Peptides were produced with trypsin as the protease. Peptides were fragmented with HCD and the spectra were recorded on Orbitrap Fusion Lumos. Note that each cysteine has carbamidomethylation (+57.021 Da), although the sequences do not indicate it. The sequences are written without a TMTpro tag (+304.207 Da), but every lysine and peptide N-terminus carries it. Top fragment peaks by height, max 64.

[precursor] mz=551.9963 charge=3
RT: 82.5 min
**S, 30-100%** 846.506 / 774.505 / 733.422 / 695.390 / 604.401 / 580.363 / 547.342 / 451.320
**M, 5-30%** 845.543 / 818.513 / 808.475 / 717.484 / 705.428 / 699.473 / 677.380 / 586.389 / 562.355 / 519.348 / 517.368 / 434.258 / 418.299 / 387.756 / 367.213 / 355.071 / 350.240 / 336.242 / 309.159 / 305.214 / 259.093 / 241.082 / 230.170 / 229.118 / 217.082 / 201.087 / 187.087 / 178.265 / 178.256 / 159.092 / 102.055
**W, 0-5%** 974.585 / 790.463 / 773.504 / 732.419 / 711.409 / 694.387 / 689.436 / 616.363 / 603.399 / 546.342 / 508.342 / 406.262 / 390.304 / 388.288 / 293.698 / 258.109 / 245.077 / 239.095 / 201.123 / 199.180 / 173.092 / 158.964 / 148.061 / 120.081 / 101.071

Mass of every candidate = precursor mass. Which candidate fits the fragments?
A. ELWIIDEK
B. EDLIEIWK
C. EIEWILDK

A, namely ELWIIDEK. Match counts for b and y ions: 8 for A, 2 for B and 3 for C.

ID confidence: 0.99
Peak annotations:
* 733.422 = b3+
* 547.342 = b2+
* 695.390 = y3+
* 451.320 = y1+
* 846.506 = b4+
* 580.363 = y2+
* 434.258 = b1+
* 159.092 = immonium W
* 705.428 = a3+
* 808.475 = y4+
* 102.055 = immonium E
* 305.214 = whole tag
* 562.355 = y2-H2O+
* 217.082 = internal DE-CO
* 519.348 = a2+
* 818.513 = a4+
* 677.380 = y3-H2O+
* 229.118 = internal ID
* 201.123 = internal ID-CO
* 245.077 = internal DE
* 790.463 = y4-H2O+
* 406.262 = a1+